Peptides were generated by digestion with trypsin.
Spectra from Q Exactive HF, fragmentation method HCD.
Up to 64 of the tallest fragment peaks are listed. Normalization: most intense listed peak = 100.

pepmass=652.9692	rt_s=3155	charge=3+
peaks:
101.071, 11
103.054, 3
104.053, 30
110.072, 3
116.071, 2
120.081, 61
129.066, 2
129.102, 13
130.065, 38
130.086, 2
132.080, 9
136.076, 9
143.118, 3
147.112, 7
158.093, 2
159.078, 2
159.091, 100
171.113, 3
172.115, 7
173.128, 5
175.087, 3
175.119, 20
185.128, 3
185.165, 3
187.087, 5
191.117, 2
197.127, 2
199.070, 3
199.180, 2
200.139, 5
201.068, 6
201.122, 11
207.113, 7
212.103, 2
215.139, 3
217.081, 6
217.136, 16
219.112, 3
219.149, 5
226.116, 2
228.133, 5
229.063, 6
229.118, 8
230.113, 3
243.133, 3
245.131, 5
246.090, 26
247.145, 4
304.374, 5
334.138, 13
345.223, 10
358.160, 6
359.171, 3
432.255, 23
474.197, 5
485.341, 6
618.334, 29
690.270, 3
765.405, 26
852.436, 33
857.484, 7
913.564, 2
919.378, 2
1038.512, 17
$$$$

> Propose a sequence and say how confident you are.
MNIDTDTQWAYWSGIR
Reliability: 0.99

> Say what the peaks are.
101.07  imm. Q
104.05  imm. M
136.08  imm. Y
143.12  int. GI-CO
158.09  y1-NH3
159.09  imm. W
171.11  int. GI
175.12  y1
199.07  int. DT-H2O
200.14  int. NI-CO
201.12  int. ID-CO
212.10  int. TQ-H2O
217.08  int. DT
228.13  int. NI
229.06  b2-NH3
229.12  int. ID
230.11  int. TQ
246.09  b2
345.22  y3
359.17  b3
432.26  y4
474.20  b4
618.33  y5
690.27  b6
852.44  y7
919.38  b8
1038.51  y8